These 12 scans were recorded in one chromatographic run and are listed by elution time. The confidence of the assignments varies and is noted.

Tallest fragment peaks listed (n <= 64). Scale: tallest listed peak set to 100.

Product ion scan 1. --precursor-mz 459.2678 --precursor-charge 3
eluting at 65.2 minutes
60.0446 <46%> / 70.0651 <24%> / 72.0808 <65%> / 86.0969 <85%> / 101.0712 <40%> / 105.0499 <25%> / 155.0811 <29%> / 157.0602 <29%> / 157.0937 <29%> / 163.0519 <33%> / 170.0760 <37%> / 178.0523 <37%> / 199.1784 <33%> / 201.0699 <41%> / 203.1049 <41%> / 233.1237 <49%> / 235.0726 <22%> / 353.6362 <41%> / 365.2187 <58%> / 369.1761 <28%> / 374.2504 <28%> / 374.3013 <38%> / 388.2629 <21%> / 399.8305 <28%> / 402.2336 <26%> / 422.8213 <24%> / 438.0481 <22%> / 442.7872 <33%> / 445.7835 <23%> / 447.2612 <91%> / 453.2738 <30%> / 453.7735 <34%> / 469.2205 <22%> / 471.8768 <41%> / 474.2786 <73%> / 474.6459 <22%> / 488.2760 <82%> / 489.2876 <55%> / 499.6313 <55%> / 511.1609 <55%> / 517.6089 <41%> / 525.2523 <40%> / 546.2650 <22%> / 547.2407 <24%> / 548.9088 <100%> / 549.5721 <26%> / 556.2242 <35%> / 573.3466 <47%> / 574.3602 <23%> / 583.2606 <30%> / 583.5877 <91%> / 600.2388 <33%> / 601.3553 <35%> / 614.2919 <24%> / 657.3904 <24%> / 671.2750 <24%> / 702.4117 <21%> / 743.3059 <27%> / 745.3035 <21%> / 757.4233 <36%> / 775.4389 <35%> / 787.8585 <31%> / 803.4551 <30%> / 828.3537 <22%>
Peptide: not identified

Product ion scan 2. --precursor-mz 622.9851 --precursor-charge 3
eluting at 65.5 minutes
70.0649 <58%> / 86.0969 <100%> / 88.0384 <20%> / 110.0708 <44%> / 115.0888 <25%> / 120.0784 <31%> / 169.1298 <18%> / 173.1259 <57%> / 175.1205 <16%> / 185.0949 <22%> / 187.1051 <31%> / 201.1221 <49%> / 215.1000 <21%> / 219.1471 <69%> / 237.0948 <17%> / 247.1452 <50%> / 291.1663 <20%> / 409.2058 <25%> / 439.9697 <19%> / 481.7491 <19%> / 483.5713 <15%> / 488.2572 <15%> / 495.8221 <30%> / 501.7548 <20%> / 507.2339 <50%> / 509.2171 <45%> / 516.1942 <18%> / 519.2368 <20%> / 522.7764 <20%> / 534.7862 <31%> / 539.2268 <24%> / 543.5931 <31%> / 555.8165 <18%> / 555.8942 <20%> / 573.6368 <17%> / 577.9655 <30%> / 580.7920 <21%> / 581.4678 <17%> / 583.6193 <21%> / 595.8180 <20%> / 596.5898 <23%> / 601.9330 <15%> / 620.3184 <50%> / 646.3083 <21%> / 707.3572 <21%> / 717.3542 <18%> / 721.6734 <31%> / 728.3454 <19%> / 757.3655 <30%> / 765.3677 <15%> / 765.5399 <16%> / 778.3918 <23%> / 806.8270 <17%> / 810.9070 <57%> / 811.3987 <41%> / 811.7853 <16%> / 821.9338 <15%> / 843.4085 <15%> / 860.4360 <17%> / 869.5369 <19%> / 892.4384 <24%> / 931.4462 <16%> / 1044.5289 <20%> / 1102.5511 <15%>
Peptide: FVYAHFPINASITS[Formyl]GSK
Est. probability: 60%
Next best: FVYAHFPINASIT[Formyl]SGSK 25%
Fragment ions (best match): y3 = 291.17; y5 = 507.23; y6 = 620.32; y7 = 707.36; y8 = 778.39; y9 = 892.44; y15^2+ = 810.91; y16^2+ = 860.44; b2 = 247.15; b6 = 765.37; b8^2+ = 488.26; b10^2+ = 580.79; a2 = 219.15; int YAHF = 519.24; imm. P = 70.06; imm. L/I = 86.10; imm. H = 110.07; imm. F = 120.08

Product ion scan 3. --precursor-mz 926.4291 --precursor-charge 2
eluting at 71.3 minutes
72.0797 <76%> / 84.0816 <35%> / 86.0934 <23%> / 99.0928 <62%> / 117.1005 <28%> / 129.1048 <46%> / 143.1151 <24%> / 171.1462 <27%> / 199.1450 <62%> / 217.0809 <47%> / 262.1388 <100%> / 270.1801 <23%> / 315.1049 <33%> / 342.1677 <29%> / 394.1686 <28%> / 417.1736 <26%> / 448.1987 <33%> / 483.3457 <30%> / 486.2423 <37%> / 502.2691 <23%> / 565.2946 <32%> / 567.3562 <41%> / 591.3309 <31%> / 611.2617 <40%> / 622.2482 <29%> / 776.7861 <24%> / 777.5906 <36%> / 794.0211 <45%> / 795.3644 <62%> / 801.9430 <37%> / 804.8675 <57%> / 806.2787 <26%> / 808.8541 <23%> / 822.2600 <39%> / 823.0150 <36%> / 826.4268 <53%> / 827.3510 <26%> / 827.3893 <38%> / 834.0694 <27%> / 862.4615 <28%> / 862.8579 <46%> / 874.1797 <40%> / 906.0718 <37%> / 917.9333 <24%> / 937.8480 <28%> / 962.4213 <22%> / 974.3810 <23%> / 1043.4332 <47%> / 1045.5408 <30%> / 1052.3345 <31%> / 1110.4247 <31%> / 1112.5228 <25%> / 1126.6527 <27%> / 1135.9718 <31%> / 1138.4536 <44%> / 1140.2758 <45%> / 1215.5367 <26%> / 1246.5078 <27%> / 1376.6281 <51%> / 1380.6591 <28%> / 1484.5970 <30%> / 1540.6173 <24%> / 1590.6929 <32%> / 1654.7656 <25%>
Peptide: VVIGMDVAASEFYGEDK + a sodium ion in place of a proton (+21.982 Da) (site open)
Est. probability: 40%
Fragment ions: y2 = 262.14; y4 = 448.20; y5 = 611.26; y10 = 1138.45; y14 = 1540.62; y15^2+ = 827.35; b2 = 199.15; b15 = 1590.69; a2 = 171.15; int VIG = 270.18; int IGMD = 417.17; imm. V = 72.08; imm. L/I = 86.09

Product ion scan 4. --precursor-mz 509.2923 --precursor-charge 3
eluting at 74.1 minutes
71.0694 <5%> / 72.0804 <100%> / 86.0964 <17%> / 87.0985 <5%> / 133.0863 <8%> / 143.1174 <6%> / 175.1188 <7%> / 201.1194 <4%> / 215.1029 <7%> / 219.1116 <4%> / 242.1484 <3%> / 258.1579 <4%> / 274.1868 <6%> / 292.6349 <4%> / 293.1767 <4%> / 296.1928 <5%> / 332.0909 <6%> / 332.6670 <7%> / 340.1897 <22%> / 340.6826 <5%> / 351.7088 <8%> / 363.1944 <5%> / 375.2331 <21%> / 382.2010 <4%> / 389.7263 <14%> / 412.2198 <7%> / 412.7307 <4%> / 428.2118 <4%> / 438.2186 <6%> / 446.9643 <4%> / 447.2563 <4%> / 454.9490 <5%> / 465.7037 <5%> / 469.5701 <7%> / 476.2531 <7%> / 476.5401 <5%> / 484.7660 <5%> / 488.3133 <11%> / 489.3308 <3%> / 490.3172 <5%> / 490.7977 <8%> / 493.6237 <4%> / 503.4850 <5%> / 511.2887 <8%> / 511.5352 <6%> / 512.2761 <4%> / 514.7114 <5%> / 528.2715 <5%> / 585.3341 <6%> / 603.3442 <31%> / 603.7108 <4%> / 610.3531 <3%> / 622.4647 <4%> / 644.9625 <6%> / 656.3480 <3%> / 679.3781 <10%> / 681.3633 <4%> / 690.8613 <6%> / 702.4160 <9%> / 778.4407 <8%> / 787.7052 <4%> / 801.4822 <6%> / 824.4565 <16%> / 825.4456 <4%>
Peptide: VPTVNVS[Formyl]VVDLTVR
Est. probability: 70%
Next best: [Formyl]-VPTVNVSVVDLTVR 15%
Fragment ions (best match): y1 = 175.12; y2 = 274.19; y3 = 375.23; y4 = 488.31; y5 = 603.34; y6 = 702.42; y6^2+ = 351.71; y7 = 801.48; b5 = 511.29; b6 = 610.35; b8 = 824.46; y5-H2O = 585.33; y5-H2O^2+ = 293.18; int VS[Formyl] = 215.10; int PTVN = 412.22; int VNVS[Formyl] = 428.21; imm. V = 72.08; imm. L/I = 86.10

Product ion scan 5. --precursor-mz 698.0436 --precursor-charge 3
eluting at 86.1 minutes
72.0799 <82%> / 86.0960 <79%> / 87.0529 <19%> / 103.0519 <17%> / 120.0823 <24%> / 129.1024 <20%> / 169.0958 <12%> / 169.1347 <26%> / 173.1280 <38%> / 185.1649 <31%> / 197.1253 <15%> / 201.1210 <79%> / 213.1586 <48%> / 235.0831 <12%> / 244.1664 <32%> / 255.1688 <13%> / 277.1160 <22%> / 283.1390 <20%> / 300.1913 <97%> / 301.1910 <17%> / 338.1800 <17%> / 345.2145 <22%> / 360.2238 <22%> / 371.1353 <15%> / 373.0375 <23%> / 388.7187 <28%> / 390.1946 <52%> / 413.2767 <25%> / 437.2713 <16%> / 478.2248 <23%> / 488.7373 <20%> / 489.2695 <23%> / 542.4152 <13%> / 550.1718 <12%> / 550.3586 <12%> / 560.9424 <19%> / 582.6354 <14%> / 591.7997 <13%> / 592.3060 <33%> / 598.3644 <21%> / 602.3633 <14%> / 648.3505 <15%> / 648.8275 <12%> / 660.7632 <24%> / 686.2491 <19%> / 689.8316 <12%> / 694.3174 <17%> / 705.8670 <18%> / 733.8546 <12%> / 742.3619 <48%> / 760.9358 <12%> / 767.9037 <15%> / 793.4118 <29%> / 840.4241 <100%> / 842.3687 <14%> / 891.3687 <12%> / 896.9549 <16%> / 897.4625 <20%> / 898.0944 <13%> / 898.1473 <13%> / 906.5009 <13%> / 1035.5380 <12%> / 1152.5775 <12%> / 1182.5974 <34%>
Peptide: SLVLPVPAFNVINGGSHAGN[Deamidated]K
Est. probability: 65%
Next best: SLVLPVPAFNVIN[Deamidated]GGSHAGNK 15%
Fragment ions (best match): y4 = 390.19; y9 = 842.37; y10^2+ = 478.22; y15^2+ = 742.36; y17^2+ = 840.42; y18^2+ = 896.95; b2 = 201.12; b3 = 300.19; b4 = 413.28; y1-H2O = 129.10; y15-NH3^2+ = 733.85; a2 = 173.13; int PA = 169.10; int LV-CO = 185.16; int PV = 197.13; int LV = 213.16; imm. V = 72.08; imm. L/I = 86.10; imm. F = 120.08; y18^2+ M+1 = 897.46

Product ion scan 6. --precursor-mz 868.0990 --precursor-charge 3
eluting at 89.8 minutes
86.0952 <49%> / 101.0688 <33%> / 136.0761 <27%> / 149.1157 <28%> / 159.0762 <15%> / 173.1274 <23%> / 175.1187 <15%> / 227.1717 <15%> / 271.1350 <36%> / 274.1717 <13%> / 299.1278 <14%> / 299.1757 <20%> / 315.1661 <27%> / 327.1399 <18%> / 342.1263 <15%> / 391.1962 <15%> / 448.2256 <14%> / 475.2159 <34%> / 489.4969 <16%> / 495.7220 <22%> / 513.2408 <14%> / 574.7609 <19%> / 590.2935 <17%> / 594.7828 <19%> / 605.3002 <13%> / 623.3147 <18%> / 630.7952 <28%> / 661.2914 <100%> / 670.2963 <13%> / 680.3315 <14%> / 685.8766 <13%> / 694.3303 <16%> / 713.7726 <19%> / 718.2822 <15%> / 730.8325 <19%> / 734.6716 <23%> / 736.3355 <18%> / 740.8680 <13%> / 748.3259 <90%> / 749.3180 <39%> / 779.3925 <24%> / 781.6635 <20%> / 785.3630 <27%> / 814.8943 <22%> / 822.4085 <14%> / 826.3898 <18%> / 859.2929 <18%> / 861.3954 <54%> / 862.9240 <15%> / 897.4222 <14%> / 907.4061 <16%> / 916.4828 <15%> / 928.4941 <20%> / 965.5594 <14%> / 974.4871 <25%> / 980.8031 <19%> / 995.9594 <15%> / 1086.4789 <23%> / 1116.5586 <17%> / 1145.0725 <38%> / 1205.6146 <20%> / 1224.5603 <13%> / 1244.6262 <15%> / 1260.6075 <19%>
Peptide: no confident match

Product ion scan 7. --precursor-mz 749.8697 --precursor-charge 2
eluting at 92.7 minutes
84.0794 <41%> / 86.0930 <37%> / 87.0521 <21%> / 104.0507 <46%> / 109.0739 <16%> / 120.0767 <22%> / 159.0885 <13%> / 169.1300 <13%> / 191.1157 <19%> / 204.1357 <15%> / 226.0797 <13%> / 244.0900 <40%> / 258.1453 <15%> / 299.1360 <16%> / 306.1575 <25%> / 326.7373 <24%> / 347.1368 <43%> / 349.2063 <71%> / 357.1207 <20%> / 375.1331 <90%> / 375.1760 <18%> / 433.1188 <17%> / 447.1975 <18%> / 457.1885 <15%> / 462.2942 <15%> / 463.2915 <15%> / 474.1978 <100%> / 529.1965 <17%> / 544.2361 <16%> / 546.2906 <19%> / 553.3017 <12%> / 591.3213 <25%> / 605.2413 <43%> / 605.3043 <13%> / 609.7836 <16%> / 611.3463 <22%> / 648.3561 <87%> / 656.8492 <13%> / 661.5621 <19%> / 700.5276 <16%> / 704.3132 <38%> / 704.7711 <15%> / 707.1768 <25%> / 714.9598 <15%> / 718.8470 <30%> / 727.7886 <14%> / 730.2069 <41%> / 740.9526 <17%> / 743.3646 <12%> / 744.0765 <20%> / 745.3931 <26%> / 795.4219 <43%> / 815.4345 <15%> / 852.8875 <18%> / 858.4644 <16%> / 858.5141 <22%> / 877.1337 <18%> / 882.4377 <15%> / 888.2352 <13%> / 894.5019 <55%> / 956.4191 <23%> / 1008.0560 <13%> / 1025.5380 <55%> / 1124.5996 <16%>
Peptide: [Formyl]-TNMVMVFGEITTK
Est. probability: 85%
Theoretical neutral mass: 1497.7207 Da; Error: +2.7 ppm; Intensity explained: 48%
Fragment ions: y3 = 349.21; y4 = 462.29; y6 = 648.36; y7 = 795.42; y8 = 894.50; y9 = 1025.54; y10 = 1124.60; b2 = 244.09; b3 = 375.13; b4 = 474.20; b5 = 605.24; b6 = 704.31; b2-H2O = 226.08; b3-H2O = 357.12; a3 = 347.14; imm. K-NH3 = 84.08; imm. M = 104.05

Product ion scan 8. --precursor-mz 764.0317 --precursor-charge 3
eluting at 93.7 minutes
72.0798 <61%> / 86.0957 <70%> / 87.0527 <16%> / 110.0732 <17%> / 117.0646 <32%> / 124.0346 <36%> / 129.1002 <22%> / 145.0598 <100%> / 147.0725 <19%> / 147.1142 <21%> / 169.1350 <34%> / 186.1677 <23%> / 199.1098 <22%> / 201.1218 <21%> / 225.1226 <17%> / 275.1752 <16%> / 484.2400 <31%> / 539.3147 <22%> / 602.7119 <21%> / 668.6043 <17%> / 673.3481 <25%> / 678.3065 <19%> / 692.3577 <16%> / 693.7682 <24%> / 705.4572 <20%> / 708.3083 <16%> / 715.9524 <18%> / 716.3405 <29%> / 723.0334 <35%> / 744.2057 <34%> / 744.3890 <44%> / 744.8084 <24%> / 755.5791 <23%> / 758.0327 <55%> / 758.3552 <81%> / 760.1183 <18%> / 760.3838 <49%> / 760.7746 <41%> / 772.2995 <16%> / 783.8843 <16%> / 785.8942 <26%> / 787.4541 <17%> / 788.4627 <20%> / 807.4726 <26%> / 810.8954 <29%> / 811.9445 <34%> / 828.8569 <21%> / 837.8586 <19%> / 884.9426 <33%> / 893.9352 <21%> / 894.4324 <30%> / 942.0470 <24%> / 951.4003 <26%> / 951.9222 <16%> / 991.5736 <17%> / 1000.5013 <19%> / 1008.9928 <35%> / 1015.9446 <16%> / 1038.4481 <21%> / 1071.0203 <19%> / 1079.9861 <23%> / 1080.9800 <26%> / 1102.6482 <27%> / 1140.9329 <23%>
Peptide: not identified

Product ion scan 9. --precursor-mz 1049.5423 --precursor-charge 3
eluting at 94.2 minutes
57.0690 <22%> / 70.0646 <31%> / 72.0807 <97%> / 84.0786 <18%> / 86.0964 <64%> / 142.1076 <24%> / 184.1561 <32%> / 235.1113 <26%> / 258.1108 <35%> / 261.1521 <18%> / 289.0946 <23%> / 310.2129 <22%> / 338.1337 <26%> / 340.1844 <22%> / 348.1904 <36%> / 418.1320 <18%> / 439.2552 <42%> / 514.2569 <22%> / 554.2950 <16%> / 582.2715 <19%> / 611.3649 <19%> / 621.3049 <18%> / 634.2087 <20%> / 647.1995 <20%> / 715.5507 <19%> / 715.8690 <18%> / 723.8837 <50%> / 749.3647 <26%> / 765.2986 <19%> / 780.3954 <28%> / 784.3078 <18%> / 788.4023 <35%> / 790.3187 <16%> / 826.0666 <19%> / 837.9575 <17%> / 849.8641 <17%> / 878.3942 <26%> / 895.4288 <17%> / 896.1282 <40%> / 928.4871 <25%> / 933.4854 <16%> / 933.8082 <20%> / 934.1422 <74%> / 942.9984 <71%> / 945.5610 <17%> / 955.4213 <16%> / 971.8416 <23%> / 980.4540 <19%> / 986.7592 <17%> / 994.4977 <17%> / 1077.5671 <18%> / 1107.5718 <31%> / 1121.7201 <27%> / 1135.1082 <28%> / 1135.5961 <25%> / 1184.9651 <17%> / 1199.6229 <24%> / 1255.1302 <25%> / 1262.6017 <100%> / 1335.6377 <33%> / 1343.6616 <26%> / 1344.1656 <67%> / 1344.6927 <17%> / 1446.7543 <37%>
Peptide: unidentified

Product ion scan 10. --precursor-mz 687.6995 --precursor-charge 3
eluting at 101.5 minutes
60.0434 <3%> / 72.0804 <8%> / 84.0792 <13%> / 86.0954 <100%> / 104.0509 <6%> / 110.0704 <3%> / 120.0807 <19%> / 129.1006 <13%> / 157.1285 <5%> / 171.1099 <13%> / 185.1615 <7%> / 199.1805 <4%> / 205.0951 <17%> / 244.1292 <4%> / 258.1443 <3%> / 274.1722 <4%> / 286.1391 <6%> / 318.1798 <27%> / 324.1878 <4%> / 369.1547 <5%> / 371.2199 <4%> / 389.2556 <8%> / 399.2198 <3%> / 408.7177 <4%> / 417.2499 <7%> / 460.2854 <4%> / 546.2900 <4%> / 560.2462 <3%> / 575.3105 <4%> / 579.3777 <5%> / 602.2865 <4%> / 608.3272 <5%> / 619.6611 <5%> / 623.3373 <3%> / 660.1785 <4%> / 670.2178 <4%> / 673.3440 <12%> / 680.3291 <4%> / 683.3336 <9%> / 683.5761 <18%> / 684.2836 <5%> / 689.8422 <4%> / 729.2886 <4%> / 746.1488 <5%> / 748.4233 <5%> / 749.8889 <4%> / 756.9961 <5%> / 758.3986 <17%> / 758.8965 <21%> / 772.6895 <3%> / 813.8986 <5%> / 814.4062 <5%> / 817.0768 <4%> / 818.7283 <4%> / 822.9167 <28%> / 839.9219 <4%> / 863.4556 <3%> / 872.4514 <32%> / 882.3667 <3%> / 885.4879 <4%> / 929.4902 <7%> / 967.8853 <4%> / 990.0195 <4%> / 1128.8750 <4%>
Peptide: FGIVEGLMT[Formyl]TVHSITATQK
Est. probability: 20%
Next best: FGIVEGLMTT[Formyl]VHSITATQK 20%
Fragment ions (best match): y7 = 748.42; y8 = 885.49; y12^2+ = 673.34; y14^2+ = 758.40; y15^2+ = 822.92; y16^2+ = 872.45; y17^3+ = 619.66; b2 = 205.10; b3 = 318.18; b4 = 417.25; b5 = 546.29; y1-H2O = 129.10; y2-NH3 = 258.14; y14-NH3^2+ = 749.89; y15-H2O^2+ = 813.90; y15-NH3^2+ = 814.41; y16-H2O^2+ = 863.46; a4 = 389.26; int VEG = 286.14; imm. S = 60.04; imm. V = 72.08; imm. L/I = 86.10; imm. M = 104.05; imm. H = 110.07; imm. F = 120.08; y14^2+ M+1 = 758.90

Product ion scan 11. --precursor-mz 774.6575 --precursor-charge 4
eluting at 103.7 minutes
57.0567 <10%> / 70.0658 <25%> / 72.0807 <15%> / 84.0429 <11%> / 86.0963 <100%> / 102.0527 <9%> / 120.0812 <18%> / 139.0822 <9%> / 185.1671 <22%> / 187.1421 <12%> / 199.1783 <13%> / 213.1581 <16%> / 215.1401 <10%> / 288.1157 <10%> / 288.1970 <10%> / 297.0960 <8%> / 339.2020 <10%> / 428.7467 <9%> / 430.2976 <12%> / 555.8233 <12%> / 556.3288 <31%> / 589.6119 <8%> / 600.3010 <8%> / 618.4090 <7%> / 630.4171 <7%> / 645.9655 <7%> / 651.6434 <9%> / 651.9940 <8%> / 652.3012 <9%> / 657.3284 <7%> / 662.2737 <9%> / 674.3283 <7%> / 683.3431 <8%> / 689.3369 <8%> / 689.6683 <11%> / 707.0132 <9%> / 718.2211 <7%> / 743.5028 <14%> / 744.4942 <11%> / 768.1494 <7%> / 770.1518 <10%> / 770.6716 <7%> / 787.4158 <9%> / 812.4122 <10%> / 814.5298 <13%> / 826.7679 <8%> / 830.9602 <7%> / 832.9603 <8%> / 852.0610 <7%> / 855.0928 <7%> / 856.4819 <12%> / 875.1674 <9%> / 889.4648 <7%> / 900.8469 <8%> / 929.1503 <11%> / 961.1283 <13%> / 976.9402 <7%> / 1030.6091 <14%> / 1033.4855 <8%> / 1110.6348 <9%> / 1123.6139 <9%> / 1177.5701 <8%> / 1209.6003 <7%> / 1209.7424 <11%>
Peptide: [Formyl]-HFDTAHIYQTEKPLGDAISEALSLGLIK
Est. probability: 25%
Fragment ions: y3^2+ = 187.14; y4 = 430.30; y6 = 630.42; y7 = 743.50; y8 = 814.53; y10 = 1030.61; y21^2+ = 1123.61; y24^3+ = 856.48; b15^3+ = 589.61; b17^3+ = 651.64; b18^2+ = 1033.49; b18^3+ = 689.34; precursor-H2O^4+ = 770.15; int DTA = 288.12; imm. P = 70.07; imm. E-H2O = 84.04; imm. L/I = 86.10; imm. F = 120.08; b18^3+ M+1 = 689.67

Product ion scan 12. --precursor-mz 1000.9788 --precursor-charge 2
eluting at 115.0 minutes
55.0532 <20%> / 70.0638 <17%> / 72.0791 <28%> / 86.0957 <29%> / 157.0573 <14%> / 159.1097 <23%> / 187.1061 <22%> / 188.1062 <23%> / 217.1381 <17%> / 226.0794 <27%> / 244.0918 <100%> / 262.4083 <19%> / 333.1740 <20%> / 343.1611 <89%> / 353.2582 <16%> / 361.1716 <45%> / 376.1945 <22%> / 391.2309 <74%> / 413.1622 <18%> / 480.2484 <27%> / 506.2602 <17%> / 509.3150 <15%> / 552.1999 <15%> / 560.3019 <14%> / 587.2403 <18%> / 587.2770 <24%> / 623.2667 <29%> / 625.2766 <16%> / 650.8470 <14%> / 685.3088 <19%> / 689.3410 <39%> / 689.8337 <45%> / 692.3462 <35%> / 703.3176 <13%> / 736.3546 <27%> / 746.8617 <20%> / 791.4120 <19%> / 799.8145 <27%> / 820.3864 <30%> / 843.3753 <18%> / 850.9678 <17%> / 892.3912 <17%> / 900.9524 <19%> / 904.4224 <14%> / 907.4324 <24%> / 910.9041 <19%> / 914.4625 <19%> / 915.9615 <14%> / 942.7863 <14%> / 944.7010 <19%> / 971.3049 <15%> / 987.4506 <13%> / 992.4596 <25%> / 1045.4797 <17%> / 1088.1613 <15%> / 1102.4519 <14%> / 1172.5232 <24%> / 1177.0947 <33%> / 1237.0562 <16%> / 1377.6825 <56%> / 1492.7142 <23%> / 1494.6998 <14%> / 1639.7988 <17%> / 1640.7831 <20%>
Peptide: SSSVFDPFS[Formyl]LDVWDPFK
Est. probability: 35%
Fragment ions: y3 = 391.23; y4 = 506.26; y5 = 692.35; y6 = 791.41; y11^2+ = 689.83; y13 = 1640.78; b4 = 361.17; b6 = 623.27; b3-H2O = 244.09; b4-H2O = 343.16; a4 = 333.17; precursor-NH3^2+ = 992.46; imm. P = 70.06; imm. V = 72.08; imm. L/I = 86.10

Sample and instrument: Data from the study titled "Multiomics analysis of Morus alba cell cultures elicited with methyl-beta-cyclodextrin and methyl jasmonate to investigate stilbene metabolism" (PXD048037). Source species: Morus alba. Lyophilized cells washed, phenol protein extraction, methanol/ammonium acetate precipitation, trypsin digestion, C18 cleanup; Agilent 1290 UHPLC with AdvanceBio Peptide mapping column, 3-40% ACN gradient, 6550 iFunnel Q-TOF, Auto MS/MS top 20, label-free. Sample conditions: material: suspension culture cells; extract: total protein, phenol extraction, tryptic digest; time: 48 h. For digestion, trypsin was used. Peptides were fragmented with CID and the spectra were recorded on 6550 iFunnel Q-TOF LC/MS.